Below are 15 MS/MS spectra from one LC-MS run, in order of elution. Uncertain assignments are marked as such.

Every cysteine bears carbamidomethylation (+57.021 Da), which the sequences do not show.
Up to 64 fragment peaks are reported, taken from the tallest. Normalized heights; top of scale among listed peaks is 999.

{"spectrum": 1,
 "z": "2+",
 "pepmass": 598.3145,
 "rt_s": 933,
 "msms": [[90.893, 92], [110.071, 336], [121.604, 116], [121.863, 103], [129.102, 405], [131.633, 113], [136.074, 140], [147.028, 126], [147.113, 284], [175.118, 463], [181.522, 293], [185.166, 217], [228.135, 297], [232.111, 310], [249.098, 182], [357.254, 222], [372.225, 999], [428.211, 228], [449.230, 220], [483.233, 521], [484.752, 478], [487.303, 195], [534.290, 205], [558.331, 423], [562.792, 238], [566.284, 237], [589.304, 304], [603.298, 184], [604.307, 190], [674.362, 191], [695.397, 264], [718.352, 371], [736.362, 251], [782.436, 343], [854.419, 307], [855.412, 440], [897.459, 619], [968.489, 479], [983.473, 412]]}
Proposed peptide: AGVADSHAALQR (high)
Modified residues: none
Chemical formula: C49H82N18O17
Bond coverage: 9 of 11
Taxon: Toxoplasma gondii
Labelled peaks: 175.118 [y_1 +R] | 487.303 [y_4 +ALQ] | 558.331 [y_5 +A] | 695.397 [y_6 +H] | 782.436 [y_7 +S] | 897.459 [y_8 +D] | 449.230 [y_8++] | 968.489 [y_9 +A] | 484.752 [y_9++] | 534.290 [y_10++ +V] | 562.792 [y_11++ +G] | 228.135 [b_3 +AGV] | 589.304 [prec-H2O++] | 110.071 [imm H]

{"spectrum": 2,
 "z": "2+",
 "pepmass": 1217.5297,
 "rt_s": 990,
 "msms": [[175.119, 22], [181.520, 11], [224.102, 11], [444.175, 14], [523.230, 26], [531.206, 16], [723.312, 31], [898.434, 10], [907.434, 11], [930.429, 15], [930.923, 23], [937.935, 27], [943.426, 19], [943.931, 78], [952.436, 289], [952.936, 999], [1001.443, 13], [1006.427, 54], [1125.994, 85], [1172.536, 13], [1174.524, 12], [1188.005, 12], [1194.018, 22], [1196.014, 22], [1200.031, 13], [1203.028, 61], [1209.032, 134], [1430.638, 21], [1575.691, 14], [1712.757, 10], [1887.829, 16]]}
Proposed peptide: SPGSSDPSQGSPTSRPGEAETSCR (low)
Labelled peaks: 175.119 [y_1 +R] | 523.230 [y_4 +TSC] | 723.312 [y_6 +AE] | 1006.427 [y_9 +PGE] | 952.436 [y_18++] | 531.206 [b_6] | 1430.638 [y_13-NH3] | 943.426 [y_18-H2O++] | 1001.443 [y_19-NH3++] | 224.102 [b_3-H2O] | 444.175 [internal-PGSSD]

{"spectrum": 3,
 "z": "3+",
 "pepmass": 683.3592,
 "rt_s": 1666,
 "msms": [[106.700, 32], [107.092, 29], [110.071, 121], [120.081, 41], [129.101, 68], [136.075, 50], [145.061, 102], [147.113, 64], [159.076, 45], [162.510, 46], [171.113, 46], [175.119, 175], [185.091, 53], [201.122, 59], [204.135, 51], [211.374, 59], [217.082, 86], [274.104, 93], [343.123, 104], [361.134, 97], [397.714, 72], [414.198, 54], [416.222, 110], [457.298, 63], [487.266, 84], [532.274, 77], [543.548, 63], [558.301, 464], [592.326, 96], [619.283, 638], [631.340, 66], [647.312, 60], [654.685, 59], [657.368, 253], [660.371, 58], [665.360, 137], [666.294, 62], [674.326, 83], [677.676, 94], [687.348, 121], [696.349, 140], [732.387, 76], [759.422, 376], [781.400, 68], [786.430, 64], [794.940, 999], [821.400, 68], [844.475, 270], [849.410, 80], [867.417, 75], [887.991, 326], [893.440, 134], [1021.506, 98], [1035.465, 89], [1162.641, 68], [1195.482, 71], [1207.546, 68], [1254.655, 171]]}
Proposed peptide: SGESVAAQRPLASHVAAPGSR (high)
Modified residues: none
Chemical formula: C85H142N30O29
Bond coverage: 12 of 20
Taxon: Toxoplasma gondii
Labelled peaks: 175.119 [y_1 +R] | 416.222 [y_4 +PGS] | 487.266 [y_5 +A] | 558.301 [y_6 +A] | 657.368 [y_7 +V] | 397.714 [y_8++ +H] | 1162.641 [y_12] | 759.422 [y_15++ +AQR] | 794.940 [y_16++ +A] | 844.475 [y_17++ +V] | 887.991 [y_18++ +S] | 592.326 [y_18+++] | 145.061 [b_2 +SG] | 274.104 [b_3 +E] | 361.134 [b_4 +S] | 1254.655 [b_13] | 696.349 [b_14++ +H] | 781.400 [b_16++ +VA] | 786.430 [y_16-NH3++] | 343.123 [b_4-H2O] | 687.348 [b_14-H2O++] | 677.676 [prec-NH3+++] | 159.076 [internal-AS] | 171.113 [internal-VA] | 217.082 [internal-ES] | 110.071 [imm H]

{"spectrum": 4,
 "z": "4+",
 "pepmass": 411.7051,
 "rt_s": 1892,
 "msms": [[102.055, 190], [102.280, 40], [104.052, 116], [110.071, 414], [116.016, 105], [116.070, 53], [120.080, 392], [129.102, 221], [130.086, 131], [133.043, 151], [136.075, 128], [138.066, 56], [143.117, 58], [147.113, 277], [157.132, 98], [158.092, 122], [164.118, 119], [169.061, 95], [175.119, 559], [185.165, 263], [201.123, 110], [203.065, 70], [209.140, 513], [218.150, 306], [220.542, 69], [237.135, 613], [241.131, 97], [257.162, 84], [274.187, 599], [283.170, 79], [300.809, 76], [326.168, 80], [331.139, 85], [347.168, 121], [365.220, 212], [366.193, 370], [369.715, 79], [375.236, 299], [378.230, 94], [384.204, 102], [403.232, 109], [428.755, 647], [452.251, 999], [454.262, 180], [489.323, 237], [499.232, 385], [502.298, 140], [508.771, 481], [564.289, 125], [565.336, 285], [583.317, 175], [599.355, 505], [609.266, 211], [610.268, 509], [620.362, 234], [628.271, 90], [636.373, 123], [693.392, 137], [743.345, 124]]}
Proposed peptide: HVFDECTRPVEVR (high)
Modified residues: only the fixed ones
Chemical formula: C70H110N22O22S
Bond coverage: 11 of 12
Taxon: Toxoplasma gondii
Labelled peaks: 175.119 [y_1 +R] | 274.187 [y_2 +V] | 403.232 [y_3 +E] | 502.298 [y_4 +V] | 599.355 [y_5 +P] | 378.230 [y_6++ +R] | 428.755 [y_7++ +T] | 508.771 [y_8++ +C] | 237.135 [b_2 +HV] | 384.204 [b_3 +F] | 499.232 [b_4 +D] | 628.271 [b_5 +E] | 158.092 [y_1-NH3] | 257.162 [y_2-NH3] | 369.715 [y_6-NH3++] | 564.289 [y_9-H2O++] | 366.193 [b_3-H2O] | 610.268 [b_5-H2O] | 209.140 [a_2] | 102.055 [imm E] | 110.071 [imm H] | 120.080 [imm F] | 133.043 [imm C(cam)]

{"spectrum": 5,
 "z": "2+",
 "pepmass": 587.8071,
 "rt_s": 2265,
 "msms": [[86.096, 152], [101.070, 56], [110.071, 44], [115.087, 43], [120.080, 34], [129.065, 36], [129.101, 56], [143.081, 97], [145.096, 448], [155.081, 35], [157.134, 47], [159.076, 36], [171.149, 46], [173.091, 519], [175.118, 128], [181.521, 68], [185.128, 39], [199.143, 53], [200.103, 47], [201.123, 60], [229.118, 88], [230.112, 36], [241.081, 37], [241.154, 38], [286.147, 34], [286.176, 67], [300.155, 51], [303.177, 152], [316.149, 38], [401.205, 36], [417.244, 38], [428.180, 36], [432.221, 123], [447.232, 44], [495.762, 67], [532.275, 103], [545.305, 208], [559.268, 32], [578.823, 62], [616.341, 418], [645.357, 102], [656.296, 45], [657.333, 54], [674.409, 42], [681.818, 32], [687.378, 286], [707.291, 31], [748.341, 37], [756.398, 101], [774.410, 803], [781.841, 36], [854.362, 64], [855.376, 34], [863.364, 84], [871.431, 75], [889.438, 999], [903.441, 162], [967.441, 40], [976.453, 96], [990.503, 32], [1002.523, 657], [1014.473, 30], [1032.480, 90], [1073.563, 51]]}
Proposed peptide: TALDSAALEQR (high)
Modified residues: none
Chemical formula: C48H83N15O19
Bond coverage: 10 of 10
Taxon: Toxoplasma gondii
Labelled peaks: 175.118 [y_1 +R] | 303.177 [y_2 +Q] | 432.221 [y_3 +E] | 545.305 [y_4 +L] | 616.341 [y_5 +A] | 687.378 [y_6 +A] | 774.410 [y_7 +S] | 889.438 [y_8 +D] | 1002.523 [y_9 +L] | 1073.563 [y_10 +A] | 173.091 [b_2 +TA] | 286.176 [b_3 +L] | 401.205 [b_4 +D] | 559.268 [b_6 +SA] | 756.398 [y_7-H2O] | 871.431 [y_8-H2O] | 155.081 [b_2-H2O] | 145.096 [a_2] | 115.087 [internal-AA-CO] | 143.081 [internal-AA] | 157.134 [internal-AL-CO] | 159.076 [internal-SA] | 185.128 [internal-AL] | 201.123 [internal-LD-CO] | 229.118 [internal-LD] | 230.112 [internal-SAA] | 300.155 [internal-ALD] | 316.149 [internal-LDS] | 86.096 [imm L/I] | 101.070 [imm Q]

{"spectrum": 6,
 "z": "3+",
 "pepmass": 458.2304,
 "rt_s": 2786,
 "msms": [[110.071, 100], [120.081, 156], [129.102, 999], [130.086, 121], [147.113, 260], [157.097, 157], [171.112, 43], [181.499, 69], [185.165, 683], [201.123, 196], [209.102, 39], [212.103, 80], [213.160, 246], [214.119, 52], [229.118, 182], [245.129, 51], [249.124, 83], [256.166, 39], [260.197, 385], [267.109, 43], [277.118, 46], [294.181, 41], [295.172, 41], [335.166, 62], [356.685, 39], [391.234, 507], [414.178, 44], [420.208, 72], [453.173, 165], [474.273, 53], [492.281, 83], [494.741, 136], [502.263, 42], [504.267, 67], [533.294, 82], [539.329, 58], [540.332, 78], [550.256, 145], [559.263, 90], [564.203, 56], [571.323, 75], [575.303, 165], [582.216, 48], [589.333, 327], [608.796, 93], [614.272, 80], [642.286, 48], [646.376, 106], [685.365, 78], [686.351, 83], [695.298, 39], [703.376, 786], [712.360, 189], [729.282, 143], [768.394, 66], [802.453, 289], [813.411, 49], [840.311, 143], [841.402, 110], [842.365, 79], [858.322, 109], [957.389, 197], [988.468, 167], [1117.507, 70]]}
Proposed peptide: GVVEFEHAEDLK (high)
Modified residues: none
Chemical formula: C61H93N15O21
Bond coverage: 9 of 11
Taxon: Toxoplasma gondii
Labelled peaks: 147.113 [y_1 +K] | 260.197 [y_2 +L] | 504.267 [y_4 +ED] | 575.303 [y_5 +A] | 712.360 [y_6 +H] | 356.685 [y_6++] | 841.402 [y_7 +E] | 988.468 [y_8 +F] | 494.741 [y_8++] | 1117.507 [y_9 +E] | 559.263 [y_9++] | 608.796 [y_10++ +V] | 157.097 [b_2 +GV] | 256.166 [b_3 +V] | 130.086 [y_1-NH3] | 550.256 [y_9-H2O++] | 129.102 [a_2] | 414.178 [internal-FEH] | 453.173 [internal-HAED] | 110.071 [imm H] | 120.081 [imm F]
Apparently also in the isolation window: LVNPTPFK [z=2] - 213.160 [b_2] | 294.181 [y_2] | 391.234 [y_3] | 492.281 [y_4] | 589.333 [y_5] | 703.376 [y_6]

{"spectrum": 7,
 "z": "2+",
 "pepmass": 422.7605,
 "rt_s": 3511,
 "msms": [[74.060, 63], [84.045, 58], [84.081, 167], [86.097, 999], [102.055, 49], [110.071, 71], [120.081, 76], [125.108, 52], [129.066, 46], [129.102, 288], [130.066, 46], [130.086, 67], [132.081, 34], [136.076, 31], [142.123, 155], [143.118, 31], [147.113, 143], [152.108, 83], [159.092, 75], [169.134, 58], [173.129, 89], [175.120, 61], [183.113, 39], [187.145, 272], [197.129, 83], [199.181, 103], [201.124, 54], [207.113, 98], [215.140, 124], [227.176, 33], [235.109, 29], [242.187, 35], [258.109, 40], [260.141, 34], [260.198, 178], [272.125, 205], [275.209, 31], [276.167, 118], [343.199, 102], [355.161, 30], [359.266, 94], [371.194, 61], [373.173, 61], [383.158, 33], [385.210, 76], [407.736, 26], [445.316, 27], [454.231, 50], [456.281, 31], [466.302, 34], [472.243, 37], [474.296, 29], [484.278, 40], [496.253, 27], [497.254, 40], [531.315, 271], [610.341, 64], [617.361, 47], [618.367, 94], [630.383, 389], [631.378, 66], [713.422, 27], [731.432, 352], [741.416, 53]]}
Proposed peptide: LTVGDVLK (high)
Modified residues: none
Chemical formula: C38H69N9O12
Bond coverage: 7 of 7
Taxon: Toxoplasma gondii
Labelled peaks: 147.113 [y_1 +K] | 260.198 [y_2 +L] | 359.266 [y_3 +V] | 474.296 [y_4 +D] | 531.315 [y_5 +G] | 630.383 [y_6 +V] | 731.432 [y_7 +T] | 215.140 [b_2 +LT] | 129.102 [y_1-H2O] | 130.086 [y_1-NH3] | 242.187 [y_2-H2O] | 456.281 [y_4-H2O] | 713.422 [y_7-H2O] | 197.129 [b_2-H2O] | 187.145 [a_2] | 173.129 [internal-TV-CO] | 183.113 [internal-TV-H2O] | 201.124 [internal-TV] | 272.125 [internal-VGD] | 371.194 [internal-VGDV] | 373.173 [internal-TVGD] | 385.210 [internal-GDVL] | 74.060 [imm T] | 84.081 [imm K-NH3] | 86.097 [imm L/I]

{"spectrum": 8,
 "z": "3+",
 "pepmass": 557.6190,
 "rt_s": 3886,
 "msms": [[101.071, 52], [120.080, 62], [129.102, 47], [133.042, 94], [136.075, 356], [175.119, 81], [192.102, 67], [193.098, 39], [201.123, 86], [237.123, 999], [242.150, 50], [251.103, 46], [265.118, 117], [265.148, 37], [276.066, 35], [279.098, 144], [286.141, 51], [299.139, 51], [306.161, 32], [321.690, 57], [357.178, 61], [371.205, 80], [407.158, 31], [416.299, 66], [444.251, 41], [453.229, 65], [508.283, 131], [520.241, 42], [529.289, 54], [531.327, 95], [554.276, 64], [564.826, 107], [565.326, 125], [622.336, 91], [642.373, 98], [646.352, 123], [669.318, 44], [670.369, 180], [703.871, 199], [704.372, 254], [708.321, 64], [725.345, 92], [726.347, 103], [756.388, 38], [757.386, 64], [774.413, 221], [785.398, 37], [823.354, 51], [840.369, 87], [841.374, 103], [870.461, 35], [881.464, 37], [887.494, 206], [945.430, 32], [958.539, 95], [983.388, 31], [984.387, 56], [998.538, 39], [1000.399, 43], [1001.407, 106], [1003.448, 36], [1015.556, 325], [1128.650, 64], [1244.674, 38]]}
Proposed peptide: TYYDIGALQDDRLK (high)
Modified residues: none
Chemical formula: C74H115N19O25
Bond coverage: 11 of 13
Taxon: Toxoplasma gondii
Labelled peaks: 416.299 [y_3 +RLK] | 531.327 [y_4 +D] | 646.352 [y_5 +D] | 774.413 [y_6 +Q] | 887.494 [y_7 +L] | 444.251 [y_7++] | 958.539 [y_8 +A] | 1015.556 [y_9 +G] | 508.283 [y_9++] | 1128.650 [y_10 +I] | 564.826 [y_10++] | 622.336 [y_11++ +D] | 703.871 [y_12++ +Y] | 785.398 [y_13++ +Y] | 265.118 [b_2 +TY] | 129.102 [y_1-H2O] | 756.388 [y_6-H2O] | 757.386 [y_6-NH3] | 870.461 [y_7-NH3] | 998.538 [y_9-NH3] | 237.123 [a_2] | 242.150 [internal-LQ] | 251.103 [internal-YD-CO] | 279.098 [internal-YD] | 286.141 [internal-DIG] | 357.178 [internal-LQD] | 101.071 [imm Q] | 136.075 [imm Y] | 565.326 [y_10++ isotope] | 704.372 [y_12++ isotope]
Apparently also in the isolation window: VRDWICDGNTFMR [z=3] - 175.119 [y_1] | 306.161 [y_2] | 371.205 [b_3] | 453.229 [y_3] | 554.276 [y_4] | 670.369 [b_5] | 725.345 [y_6] | 840.369 [y_7] | 945.430 [b_7] | 1000.399 [y_8]

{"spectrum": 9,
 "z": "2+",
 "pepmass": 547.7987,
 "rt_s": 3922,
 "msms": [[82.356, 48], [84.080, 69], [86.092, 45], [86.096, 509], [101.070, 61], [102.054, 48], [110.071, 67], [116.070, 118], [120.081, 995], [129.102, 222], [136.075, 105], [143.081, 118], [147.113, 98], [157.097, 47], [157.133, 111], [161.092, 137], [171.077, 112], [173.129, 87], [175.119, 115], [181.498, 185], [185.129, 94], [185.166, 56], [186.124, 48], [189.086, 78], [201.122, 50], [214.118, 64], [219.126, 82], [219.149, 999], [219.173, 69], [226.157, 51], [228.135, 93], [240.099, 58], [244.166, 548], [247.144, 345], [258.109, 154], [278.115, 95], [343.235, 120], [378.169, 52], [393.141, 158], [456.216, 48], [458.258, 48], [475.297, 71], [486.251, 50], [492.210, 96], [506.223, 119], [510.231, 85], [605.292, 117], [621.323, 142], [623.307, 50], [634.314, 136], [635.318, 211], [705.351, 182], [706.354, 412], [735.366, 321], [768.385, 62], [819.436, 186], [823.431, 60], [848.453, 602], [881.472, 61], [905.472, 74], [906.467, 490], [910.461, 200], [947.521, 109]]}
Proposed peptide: FVINYDVPK (high)
Modified residues: none
Chemical formula: C53H79N11O14
Bond coverage: 8 of 8
Taxon: Toxoplasma gondii
Labelled peaks: 147.113 [y_1 +K] | 244.166 [y_2 +P] | 343.235 [y_3 +V] | 458.258 [y_4 +D] | 621.323 [y_5 +Y] | 735.366 [y_6 +N] | 848.453 [y_7 +I] | 947.521 [y_8 +V] | 247.144 [b_2 +FV] | 129.102 [y_1-H2O] | 226.157 [y_2-H2O] | 219.149 [a_2] | 228.135 [internal-IN] | 278.115 [internal-NY] | 393.141 [internal-NYD] | 492.210 [internal-NYDV] | 506.223 [internal-INYD] | 84.080 [imm K-NH3] | 86.096 [imm L/I] | 120.081 [imm F] | 136.075 [imm Y]

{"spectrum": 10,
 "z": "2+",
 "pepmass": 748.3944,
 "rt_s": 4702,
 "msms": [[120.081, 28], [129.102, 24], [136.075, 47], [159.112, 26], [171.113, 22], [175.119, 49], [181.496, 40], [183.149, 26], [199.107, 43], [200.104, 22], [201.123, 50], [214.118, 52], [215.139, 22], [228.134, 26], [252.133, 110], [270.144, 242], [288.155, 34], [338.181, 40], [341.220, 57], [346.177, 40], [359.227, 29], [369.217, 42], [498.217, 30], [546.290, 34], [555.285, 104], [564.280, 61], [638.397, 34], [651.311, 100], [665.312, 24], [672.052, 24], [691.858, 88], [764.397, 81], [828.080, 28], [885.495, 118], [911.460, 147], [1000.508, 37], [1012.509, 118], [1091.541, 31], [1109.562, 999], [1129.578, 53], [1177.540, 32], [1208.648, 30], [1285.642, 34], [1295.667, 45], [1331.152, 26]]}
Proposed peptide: LSSVPTFLSPEYR (high)
Modified residues: none
Chemical formula: C69H106N16O21
Bond coverage: 11 of 12
Taxon: Toxoplasma gondii
Labelled peaks: 175.119 [y_1 +R] | 338.181 [y_2 +Y] | 564.280 [y_4 +PE] | 651.311 [y_5 +S] | 764.397 [y_6 +L] | 911.460 [y_7 +F] | 1012.509 [y_8 +T] | 1109.562 [y_9 +P] | 555.285 [y_9++] | 1208.648 [y_10 +V] | 1295.667 [y_11 +S] | 691.858 [y_12++ +S] | 201.123 [b_2 +LS] | 288.155 [b_3 +S] | 1091.541 [y_9-H2O] | 546.290 [y_9-H2O++] | 270.144 [b_3-H2O] | 369.217 [b_4-H2O] | 171.113 [internal-PT-CO] | 199.107 [internal-PT] | 346.177 [internal-PTF] | 120.081 [imm F] | 136.075 [imm Y]

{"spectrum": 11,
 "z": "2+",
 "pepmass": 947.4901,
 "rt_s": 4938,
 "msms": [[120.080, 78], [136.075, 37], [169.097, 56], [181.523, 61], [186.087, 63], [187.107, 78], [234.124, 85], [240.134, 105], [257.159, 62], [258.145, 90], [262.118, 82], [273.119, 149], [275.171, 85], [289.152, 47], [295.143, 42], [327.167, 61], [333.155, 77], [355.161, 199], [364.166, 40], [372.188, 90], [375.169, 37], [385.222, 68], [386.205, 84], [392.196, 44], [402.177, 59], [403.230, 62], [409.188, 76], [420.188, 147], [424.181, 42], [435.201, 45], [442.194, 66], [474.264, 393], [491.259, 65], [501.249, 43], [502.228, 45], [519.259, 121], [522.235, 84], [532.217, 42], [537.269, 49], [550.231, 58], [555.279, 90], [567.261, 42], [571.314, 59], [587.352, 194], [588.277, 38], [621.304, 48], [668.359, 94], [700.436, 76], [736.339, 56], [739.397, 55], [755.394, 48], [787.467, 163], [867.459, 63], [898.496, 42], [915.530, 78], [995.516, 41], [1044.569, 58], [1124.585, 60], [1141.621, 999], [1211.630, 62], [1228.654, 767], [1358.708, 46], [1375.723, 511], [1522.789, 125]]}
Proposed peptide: VSANFFSPEQSLIAQQK (high)
Modified residues: none
Chemical formula: C85H132N22O27
Bond coverage: 14 of 16
Taxon: Toxoplasma gondii
Labelled peaks: 275.171 [y_2 +QK] | 403.230 [y_3 +Q] | 474.264 [y_4 +A] | 587.352 [y_5 +I] | 700.436 [y_6 +L] | 787.467 [y_7 +S] | 915.530 [y_8 +Q] | 1044.569 [y_9 +E] | 1141.621 [y_10 +P] | 571.314 [y_10++] | 1228.654 [y_11 +S] | 1375.723 [y_12 +F] | 1522.789 [y_13 +F] | 187.107 [b_2 +VS] | 258.145 [b_3 +A] | 372.188 [b_4 +N] | 519.259 [b_5 +F] | 257.159 [y_2-H2O] | 385.222 [y_3-H2O] | 386.205 [y_3-NH3] | 898.496 [y_8-NH3] | 1124.585 [y_10-NH3] | 1211.630 [y_11-NH3] | 1358.708 [y_12-NH3] | 169.097 [b_2-H2O] | 240.134 [b_3-H2O] | 355.161 [b_4-NH3] | 501.249 [b_5-H2O] | 502.228 [b_5-NH3] | 491.259 [a_5] | 186.087 [internal-AN] | 234.124 [internal-NF-CO] | 262.118 [internal-NF] | 273.119 [internal-SAN] | 295.143 [internal-FF] | 333.155 [internal-ANF] | 409.188 [internal-NFF] | 420.188 [internal-SANF] | 442.194 [internal-SPEQ] | 555.279 [internal-PEQSL] | 668.359 [internal-PEQSLI] | 120.080 [imm F]

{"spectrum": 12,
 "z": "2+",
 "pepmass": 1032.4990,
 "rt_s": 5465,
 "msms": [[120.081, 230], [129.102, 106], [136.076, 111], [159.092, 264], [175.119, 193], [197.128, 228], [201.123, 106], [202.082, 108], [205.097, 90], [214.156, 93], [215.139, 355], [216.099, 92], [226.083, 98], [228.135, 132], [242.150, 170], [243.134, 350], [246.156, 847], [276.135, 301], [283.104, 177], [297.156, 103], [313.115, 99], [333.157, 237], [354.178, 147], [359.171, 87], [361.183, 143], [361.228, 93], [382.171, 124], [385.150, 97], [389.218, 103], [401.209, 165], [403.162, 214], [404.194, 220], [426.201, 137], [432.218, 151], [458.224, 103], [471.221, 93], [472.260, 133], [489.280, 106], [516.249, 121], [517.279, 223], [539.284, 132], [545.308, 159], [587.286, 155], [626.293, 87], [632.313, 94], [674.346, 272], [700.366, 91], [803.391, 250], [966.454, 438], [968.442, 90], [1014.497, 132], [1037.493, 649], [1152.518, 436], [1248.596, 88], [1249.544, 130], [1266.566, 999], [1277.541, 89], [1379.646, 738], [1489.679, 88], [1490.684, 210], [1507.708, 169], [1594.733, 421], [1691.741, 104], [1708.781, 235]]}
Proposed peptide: ELLNSQLNDAYEELADAR (high)
Modified residues: none
Chemical formula: C87H138N24O34
Bond coverage: 16 of 17
Taxon: Toxoplasma gondii
Labelled peaks: 175.119 [y_1 +R] | 246.156 [y_2 +A] | 361.183 [y_3 +D] | 432.218 [y_4 +A] | 545.308 [y_5 +L] | 674.346 [y_6 +E] | 803.391 [y_7 +E] | 966.454 [y_8 +Y] | 1037.493 [y_9 +A] | 1152.518 [y_10 +D] | 1266.566 [y_11 +N] | 1379.646 [y_12 +L] | 1507.708 [y_13 +Q] | 1594.733 [y_14 +S] | 1708.781 [y_15 +N] | 243.134 [b_2 +EL] | 1249.544 [y_11-NH3] | 1489.679 [y_13-H2O] | 1490.684 [y_13-NH3] | 1691.741 [y_15-NH3] | 539.284 [b_5-H2O] | 215.139 [a_2] | 202.082 [internal-NS] | 214.156 [internal-QL-CO] | 216.099 [internal-SQ] | 228.135 [internal-LN] | 242.150 [internal-QL] | 471.221 [internal-QLND] | 136.076 [imm Y]

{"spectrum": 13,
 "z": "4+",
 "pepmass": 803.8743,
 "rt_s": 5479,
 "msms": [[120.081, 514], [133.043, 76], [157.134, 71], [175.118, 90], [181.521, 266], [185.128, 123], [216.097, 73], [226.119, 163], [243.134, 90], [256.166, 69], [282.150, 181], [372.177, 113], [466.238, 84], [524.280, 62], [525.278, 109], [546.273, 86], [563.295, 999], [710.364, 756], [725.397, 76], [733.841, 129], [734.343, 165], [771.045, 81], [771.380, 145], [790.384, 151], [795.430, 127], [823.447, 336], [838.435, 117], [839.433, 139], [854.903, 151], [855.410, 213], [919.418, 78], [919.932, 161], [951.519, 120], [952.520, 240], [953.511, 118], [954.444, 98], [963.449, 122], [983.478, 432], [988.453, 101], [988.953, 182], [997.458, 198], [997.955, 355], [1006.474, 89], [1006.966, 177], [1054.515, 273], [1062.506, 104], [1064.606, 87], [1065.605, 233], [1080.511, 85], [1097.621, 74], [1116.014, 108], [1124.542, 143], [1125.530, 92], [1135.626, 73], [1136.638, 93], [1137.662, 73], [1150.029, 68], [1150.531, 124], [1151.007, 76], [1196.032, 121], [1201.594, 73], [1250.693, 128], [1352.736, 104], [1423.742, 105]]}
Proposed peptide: IEEFKPEHNPGGMLEESSFACLFPQYR (high)
Modified residues: only the fixed ones
Chemical formula: C144H210N36O44S2
Bond coverage: 15 of 26
Taxon: Toxoplasma gondii
Labelled peaks: 175.118 [y_1 +R] | 466.238 [y_3 +QY] | 563.295 [y_4 +P] | 282.150 [y_4++] | 710.364 [y_5 +F] | 823.447 [y_6 +L] | 983.478 [y_7 +C] | 1054.515 [y_8 +A] | 1201.594 [y_9 +F] | 243.134 [b_2 +IE] | 372.177 [b_3 +E] | 1124.542 [b_9] | 733.841 [b_13++] | 790.384 [b_14++ +L] | 854.903 [b_15++ +E] | 919.418 [b_16++ +E] | 546.273 [y_4-NH3] | 997.458 [b_18-H2O++] | 997.955 [b_18-NH3++] | 226.119 [internal-PQ] | 120.081 [imm F] | 133.043 [imm C(cam)] | 734.343 [b_13++ isotope] | 855.410 [b_15++ isotope]

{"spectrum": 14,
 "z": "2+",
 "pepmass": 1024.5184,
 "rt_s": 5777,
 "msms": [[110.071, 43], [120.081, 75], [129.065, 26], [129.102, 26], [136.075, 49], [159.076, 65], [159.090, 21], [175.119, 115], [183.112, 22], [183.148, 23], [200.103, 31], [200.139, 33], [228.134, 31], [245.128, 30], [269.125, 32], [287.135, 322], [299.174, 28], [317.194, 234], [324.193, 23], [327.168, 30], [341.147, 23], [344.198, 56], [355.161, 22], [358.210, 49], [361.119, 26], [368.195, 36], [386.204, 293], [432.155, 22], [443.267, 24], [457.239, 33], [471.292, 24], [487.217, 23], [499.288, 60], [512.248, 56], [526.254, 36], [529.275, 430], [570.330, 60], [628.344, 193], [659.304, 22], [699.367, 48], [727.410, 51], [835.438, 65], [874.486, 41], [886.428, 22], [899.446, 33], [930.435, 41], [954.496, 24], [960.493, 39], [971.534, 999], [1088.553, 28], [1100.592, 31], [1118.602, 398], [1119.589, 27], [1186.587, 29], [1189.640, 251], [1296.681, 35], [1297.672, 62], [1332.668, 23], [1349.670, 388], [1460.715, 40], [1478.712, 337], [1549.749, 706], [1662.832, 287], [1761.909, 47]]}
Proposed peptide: SAQVIAECAFPFVVPDAAR (high)
Modified residues: only the fixed ones
Chemical formula: C92H142N24O27S
Bond coverage: 15 of 18
Taxon: Toxoplasma gondii
Labelled peaks: 175.119 [y_1 +R] | 317.194 [y_3 +AA] | 529.275 [y_5 +PD] | 628.344 [y_6 +V] | 727.410 [y_7 +V] | 874.486 [y_8 +F] | 971.534 [y_9 +P] | 1118.602 [y_10 +F] | 1189.640 [y_11 +A] | 1349.670 [y_12 +C] | 1478.712 [y_13 +E] | 1549.749 [y_14 +A] | 1662.832 [y_15 +I] | 1761.909 [y_16 +V] | 159.076 [b_2 +SA] | 287.135 [b_3 +Q] | 386.204 [b_4 +V] | 499.288 [b_5 +I] | 570.330 [b_6 +A] | 699.367 [b_7 +E] | 930.435 [b_9 +CA] | 512.248 [y_5-NH3] | 1100.592 [y_10-H2O] | 1460.715 [y_13-H2O] | 269.125 [b_3-H2O] | 368.195 [b_4-H2O] | 358.210 [a_4] | 471.292 [a_5] | 200.103 [internal-AQ] | 200.139 [internal-QV-CO] | 228.134 [internal-QV] | 245.128 [internal-FP] | 299.174 [internal-AQV] | 344.198 [internal-PFV] | 355.161 [internal-PDAA] | 361.119 [internal-AEC] | 432.155 [internal-AECA] | 443.267 [internal-PFVV] | 120.081 [imm F]

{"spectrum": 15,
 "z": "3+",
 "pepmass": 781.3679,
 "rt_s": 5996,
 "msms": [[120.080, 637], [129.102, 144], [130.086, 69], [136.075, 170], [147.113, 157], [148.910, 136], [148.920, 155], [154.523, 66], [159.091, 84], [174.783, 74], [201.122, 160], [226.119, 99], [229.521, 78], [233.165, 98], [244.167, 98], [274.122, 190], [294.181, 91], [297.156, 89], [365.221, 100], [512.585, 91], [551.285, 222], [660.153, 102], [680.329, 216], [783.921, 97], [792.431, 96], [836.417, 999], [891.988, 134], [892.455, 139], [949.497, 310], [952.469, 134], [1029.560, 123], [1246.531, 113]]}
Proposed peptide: AAMLEGEDDVTNFIGVEGEAFK (fairly high)
Modified residues: none
Chemical formula: C102H156N24O37S
Bond coverage: 9 of 21
Taxon: Toxoplasma gondii
Labelled peaks: 147.113 [y_1 +K] | 294.181 [y_2 +F] | 365.221 [y_3 +A] | 551.285 [y_5 +GE] | 680.329 [y_6 +E] | 836.417 [y_8 +GV] | 949.497 [y_9 +I] | 274.122 [b_3 +AAM] | 1246.531 [b_12] | 129.102 [y_1-H2O] | 130.086 [y_1-NH3] | 201.122 [internal-VT] | 120.080 [imm F]

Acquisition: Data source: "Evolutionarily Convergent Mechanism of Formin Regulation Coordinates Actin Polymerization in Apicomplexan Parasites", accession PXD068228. Taxon: Toxoplasma gondii ME49. The sample: strain: ME49; extract: in-gel tryptic digest. Protease used: trypsin. The spectra were recorded on Orbitrap Eclipse.